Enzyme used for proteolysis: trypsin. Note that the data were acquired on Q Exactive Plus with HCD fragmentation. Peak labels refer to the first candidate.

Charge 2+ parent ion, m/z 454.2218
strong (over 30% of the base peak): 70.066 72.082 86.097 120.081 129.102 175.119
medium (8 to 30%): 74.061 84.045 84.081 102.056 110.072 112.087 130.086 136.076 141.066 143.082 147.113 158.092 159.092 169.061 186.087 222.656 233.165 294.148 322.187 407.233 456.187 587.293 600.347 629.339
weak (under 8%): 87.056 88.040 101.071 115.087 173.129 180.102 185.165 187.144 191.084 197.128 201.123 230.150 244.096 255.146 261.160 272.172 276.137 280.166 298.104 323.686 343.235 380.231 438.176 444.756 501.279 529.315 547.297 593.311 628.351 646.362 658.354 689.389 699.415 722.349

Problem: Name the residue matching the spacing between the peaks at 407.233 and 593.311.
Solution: The two peaks differ by 186.078; this matches tryptophan (W), residue mass 186.079.

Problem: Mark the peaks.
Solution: y1 +K (147.113), y2 +M(+15.99) (294.148), y3 +L (407.233), y4 +W (593.311), y5 +E (722.349), b2 +AN (186.087), y1-H2O (129.102), y1-NH3 (130.086), y2-CH4SO (230.150), y2-H2O (276.137), y3-CH4SO (343.235), y4-CH4SO (529.315), y5-CH4SO (658.354), b2-NH3 (169.061), b3-NH3 (298.104), a2 (158.092), immonium E-H2O (84.045), immonium K-NH3 (84.081), immonium L/I (86.097), immonium N (87.056), immonium E (102.056), immonium W (159.092)

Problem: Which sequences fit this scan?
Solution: ANEWLM(+15.99)K
Confidence: 0.99

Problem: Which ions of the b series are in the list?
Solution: b2.

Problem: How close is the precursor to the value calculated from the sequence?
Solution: That is an error of +2.3 ppm, since the calculated m/z is 454.2207.

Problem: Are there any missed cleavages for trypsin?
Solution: No.